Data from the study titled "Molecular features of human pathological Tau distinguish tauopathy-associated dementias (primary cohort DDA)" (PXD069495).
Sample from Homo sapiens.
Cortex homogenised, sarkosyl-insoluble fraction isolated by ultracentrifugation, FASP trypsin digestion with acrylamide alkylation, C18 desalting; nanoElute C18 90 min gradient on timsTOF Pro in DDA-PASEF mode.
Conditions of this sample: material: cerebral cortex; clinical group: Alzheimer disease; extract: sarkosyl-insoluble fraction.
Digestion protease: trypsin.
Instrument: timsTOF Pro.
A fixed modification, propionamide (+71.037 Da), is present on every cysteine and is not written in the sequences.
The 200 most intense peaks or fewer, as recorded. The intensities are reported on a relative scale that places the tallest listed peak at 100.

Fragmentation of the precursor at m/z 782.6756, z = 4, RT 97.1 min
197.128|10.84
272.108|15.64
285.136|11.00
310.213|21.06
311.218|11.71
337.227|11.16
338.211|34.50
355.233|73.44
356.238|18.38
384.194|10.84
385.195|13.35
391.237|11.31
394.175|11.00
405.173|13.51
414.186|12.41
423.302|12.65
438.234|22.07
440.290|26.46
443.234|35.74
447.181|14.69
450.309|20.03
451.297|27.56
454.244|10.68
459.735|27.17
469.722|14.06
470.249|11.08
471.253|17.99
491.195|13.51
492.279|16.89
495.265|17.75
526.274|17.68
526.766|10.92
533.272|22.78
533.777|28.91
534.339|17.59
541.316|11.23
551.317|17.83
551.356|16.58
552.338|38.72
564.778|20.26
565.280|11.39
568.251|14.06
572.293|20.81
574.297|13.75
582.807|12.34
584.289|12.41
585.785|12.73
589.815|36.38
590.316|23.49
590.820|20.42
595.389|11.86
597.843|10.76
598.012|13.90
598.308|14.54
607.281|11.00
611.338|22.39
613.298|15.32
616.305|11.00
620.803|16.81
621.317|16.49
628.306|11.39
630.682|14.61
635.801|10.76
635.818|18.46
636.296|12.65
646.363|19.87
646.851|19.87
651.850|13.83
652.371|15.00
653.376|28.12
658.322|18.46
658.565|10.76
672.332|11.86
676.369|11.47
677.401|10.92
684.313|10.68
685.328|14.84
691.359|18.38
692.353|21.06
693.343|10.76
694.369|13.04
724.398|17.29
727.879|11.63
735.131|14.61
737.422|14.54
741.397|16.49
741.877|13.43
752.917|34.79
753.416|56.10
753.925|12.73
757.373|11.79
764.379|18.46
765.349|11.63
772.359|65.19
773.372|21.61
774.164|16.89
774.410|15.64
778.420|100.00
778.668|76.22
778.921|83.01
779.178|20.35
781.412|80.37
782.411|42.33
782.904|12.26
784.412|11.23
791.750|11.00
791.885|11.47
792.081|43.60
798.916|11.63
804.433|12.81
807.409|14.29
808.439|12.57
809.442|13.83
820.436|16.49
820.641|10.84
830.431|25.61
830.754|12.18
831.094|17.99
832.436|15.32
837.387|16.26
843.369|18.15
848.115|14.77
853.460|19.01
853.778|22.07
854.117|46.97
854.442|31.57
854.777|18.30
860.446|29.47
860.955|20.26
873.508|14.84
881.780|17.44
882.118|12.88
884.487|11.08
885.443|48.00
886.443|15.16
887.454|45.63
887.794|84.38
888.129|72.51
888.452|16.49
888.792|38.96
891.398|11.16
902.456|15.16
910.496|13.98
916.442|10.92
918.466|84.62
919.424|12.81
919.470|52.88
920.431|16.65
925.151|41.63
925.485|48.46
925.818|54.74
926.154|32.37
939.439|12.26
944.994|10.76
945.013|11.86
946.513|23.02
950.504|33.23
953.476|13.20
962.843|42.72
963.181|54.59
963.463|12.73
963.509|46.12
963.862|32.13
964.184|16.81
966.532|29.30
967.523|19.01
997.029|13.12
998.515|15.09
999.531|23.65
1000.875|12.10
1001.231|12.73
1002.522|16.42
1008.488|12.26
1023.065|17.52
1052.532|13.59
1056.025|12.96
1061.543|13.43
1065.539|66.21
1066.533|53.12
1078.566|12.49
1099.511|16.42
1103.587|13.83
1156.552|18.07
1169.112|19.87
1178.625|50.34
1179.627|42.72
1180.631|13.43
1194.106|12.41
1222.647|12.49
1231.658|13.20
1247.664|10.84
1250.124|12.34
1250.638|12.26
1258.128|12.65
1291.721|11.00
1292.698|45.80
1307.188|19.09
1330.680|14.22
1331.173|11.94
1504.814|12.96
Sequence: QLLLTADDRVNPCIGGVILFHETLYQK
Posterior probability: 0.99
Modifications: only the fixed ones
Theoretical neutral mass: 3126.6536 Da
Precursor mass error: +6.3 ppm
Backbone bonds with an ion: 17 of 26
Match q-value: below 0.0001
Measured neutral mass: 3126.673 Da
Residues the ladder does not order: Q1-L2, A6-D7, R9-N11, P12-C13, G16-V17, H21-E22, Y25-K27
Peak assignments: 778.42 -> p-NH3++++, 918.47 -> y7, 887.79 -> y23+++ 13C, 778.92 -> p-NH3++++ 13C2, 778.67 -> p-NH3++++ 13C, 355.23 -> b3, 888.13 -> y23+++ 13C2, 1065.54 -> y8, 753.42 -> y19+++, 925.82 -> y24+++ 13C2, 963.18 -> y25+++ 13C, 919.47 -> y7 13C, 1178.63 -> y9, 925.49 -> y24+++ 13C, 854.12 -> y22+++ 13C, 963.51 -> y25+++ 13C2, 887.45 -> y23+++, 962.84 -> y25+++, 1179.63 -> y9 13C, 925.15 -> y24+++, 552.34 -> b5-NH3, 589.82 -> y9++, 752.92 -> y13++, 338.21 -> b3-NH3, 926.15 -> y24+++ 13C3, 860.45 -> b16-H2O++, 966.53 -> b18-H2O++, 533.78 -> y8++ 13C, 451.30 -> b4-NH3, 459.74 -> y7++, 590.32 -> y9++ 13C, 533.27 -> y8++, 611.34 -> b11-H2O++, 438.23 -> y3, 853.78 -> y22+++, 590.82 -> y9++ 13C2, 779.18 -> p-NH3++++ 13C3, 860.96 -> b16-H2O++ 13C, 450.31 -> b4-H2O, 646.36 -> y10++, 764.38 -> y6-NH3, 356.24 -> b3 13C, 551.32 -> y4, 1023.07 -> b19-H2O++, 724.40 -> y12++, 551.36 -> b5-H2O, 272.11 -> PC internal, 832.44 -> b15-NH3++, 652.37 -> y5, 737.42 -> b7-H2O, 1330.68 -> y23++, 809.44 -> y14++, 1180.63 -> y9 13C2, 1504.81 -> y13, 1222.65 -> b11-NH3, 1331.17 -> y23++ 13C, 945.01 -> y16++, 337.23 -> b3-H2O, 285.14 -> FH internal, 791.75 -> y20+++, 1291.72 -> y10